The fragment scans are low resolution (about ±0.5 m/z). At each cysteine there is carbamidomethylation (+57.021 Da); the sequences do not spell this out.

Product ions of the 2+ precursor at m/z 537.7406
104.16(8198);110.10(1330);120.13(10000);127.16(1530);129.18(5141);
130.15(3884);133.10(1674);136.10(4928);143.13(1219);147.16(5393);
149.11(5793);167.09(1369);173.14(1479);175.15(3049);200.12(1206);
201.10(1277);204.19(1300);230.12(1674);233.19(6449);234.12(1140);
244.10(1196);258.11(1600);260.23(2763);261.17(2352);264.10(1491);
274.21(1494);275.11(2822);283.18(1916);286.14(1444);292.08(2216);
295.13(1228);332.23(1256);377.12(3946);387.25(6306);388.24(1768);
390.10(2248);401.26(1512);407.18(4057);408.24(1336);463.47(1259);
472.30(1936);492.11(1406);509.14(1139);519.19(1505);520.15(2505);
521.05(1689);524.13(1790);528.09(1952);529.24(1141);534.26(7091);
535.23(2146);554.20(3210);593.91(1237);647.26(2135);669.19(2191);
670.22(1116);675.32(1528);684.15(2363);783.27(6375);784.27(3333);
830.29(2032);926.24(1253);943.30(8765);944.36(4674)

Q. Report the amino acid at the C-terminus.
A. It is lysine (K).

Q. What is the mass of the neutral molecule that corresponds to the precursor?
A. Computed: 1073.467 Da. Method: (m/z − 1.00728) × 2.

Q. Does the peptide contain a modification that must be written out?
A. No modification to report.

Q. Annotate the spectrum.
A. 147.16 -> y1, 260.23 -> y2, 407.18 -> y3, 554.20 -> y4, 669.19 -> y5, 783.27 -> y6, 943.30 -> y7, 472.30 -> y7^2, 292.08 -> b2, 390.10 -> y3-17, 264.10 -> a2, 120.13 -> Imm-F, 408.24 -> y3 iso1, 670.22 -> y5 iso1, 784.27 -> y6 iso1, 944.36 -> y7 iso1

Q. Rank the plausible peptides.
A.
* MCNDFFLK	99%